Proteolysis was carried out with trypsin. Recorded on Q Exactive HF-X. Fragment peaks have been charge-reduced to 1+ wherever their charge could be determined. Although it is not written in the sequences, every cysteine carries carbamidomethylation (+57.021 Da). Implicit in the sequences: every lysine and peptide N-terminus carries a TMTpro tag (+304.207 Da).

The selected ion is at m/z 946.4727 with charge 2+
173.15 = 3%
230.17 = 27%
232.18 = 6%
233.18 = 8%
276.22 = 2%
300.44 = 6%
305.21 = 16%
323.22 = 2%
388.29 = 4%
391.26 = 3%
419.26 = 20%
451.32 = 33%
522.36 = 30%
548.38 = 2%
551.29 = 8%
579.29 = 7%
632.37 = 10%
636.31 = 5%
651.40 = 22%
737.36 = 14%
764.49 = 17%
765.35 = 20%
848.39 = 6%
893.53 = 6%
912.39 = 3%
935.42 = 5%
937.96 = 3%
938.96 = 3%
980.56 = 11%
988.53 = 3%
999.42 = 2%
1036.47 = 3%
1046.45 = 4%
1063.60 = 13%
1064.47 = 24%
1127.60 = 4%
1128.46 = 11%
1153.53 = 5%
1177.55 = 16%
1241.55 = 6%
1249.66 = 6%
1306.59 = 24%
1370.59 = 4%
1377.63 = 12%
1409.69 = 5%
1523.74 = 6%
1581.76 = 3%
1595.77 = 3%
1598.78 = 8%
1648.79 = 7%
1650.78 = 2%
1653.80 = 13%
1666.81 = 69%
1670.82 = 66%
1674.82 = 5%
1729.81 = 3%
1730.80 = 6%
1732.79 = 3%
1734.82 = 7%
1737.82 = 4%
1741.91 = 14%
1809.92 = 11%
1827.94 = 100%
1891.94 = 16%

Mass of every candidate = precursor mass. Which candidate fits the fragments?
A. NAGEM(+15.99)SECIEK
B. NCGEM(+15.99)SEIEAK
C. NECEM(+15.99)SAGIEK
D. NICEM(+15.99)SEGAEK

(B)
Compare the matched b and y ions: 3 for A, 16 for B, 3 for C and 5 for D.

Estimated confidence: 99%
Matched peaks: 451.32 [y1]; 522.36 [y2]; 651.40 [y3]; 764.49 [y4]; 893.53 [y5]; 980.56 [y6]; 1127.60 [y7]; 419.26 [b1]; 579.29 [b2]; 636.31 [b3]; 765.35 [b4]; 912.39 [b5]; 999.42 [b6]; 1128.46 [b7]; 1241.55 [b8]; 1370.59 [b9]; 1063.60 [y7-CH4SO]; 1249.66 [y9-CH4SO]; 1409.69 [y10-CH4SO]; 848.39 [b5-CH4SO]; 935.42 [b6-CH4SO]; 1064.47 [b7-CH4SO]; 1177.55 [b8-CH4SO]; 1306.59 [b9-CH4SO]; 1377.63 [b10-CH4SO]; 391.26 [a1]; 551.29 [a2]; 737.36 [a4]; 937.96 [precursor-NH3²⁺]; 1891.94 [precursor]; 305.21 [tag ion]